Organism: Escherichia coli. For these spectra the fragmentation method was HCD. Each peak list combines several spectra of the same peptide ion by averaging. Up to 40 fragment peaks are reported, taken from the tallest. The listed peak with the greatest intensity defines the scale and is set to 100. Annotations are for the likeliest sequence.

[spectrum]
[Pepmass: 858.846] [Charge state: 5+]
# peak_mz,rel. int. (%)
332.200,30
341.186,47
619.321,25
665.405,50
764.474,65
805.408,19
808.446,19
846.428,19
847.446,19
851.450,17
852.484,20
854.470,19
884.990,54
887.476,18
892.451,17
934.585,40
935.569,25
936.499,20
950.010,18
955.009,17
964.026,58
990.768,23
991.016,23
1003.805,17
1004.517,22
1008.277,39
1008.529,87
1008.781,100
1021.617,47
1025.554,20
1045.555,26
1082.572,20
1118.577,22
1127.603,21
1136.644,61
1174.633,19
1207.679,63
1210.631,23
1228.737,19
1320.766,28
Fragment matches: b3 = 332.200; y5 = 665.405; y6 = 764.474; y8 = 934.585; y9 = 1021.617; y10 = 1136.644; y11 = 1207.679; y12 = 1320.766
Best hit: FIAYTSLLHADSSPLGLADEHIETEKMLADSGIVYTLLR
Est. probability: 0.60
Other contenders: something unlisted, 0.40